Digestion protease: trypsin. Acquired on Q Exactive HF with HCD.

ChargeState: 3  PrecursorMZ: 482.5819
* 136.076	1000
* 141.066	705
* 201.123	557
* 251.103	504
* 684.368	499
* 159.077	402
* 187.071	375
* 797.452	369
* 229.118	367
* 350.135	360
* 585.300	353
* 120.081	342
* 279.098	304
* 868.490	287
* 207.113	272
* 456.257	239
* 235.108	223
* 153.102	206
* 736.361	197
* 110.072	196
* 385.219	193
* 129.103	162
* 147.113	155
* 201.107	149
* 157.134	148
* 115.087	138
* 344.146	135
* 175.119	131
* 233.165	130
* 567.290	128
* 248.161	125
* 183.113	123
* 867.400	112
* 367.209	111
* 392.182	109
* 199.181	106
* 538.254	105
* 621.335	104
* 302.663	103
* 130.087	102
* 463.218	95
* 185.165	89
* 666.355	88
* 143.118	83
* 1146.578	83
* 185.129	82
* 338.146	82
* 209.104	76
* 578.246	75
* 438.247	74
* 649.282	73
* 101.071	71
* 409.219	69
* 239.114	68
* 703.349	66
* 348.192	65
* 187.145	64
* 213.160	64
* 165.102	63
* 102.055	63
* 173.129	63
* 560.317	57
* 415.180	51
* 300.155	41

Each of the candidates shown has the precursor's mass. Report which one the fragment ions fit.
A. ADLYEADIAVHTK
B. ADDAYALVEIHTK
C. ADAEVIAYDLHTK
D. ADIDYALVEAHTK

D. b and y ions matched in the spectrum: 7 for A, 4 for B, 4 for C and 14 for D.

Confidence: confident, 99%
Labelled peaks: 102.055 Imm-E, 110.072 Imm-H, 129.103 y1-H2O, 130.087 y1-NH3, 136.076 Imm-Y, 147.113 y1, 157.134 AL-CO internal, 159.077 a2, 185.129 AL internal, 185.165 LV-CO internal, 187.071 b2, 201.123 DI-CO internal, 207.113 YA-CO internal, 209.104 AH internal, 213.160 LV internal, 229.118 DI internal, 235.108 YA internal, 239.114 HT internal, 248.161 y2, 251.103 DY-CO internal, 279.098 DY internal, 300.155 b3, 338.146 EAH internal, 344.146 DID internal, 348.192 YAL internal, 350.135 DYA internal, 367.209 y3-H2O, 385.219 y3, 392.182 IDY internal, 415.180 b4, 438.247 y4-H2O, 456.257 y4, 463.218 IDYA internal, 567.290 y5-H2O, 578.246 b5, 585.300 y5, 621.335 y11-H2O 2+, 649.282 b6, 666.355 y6-H2O, 684.368 y6, 797.452 y7, 868.490 y8, 1146.578 y10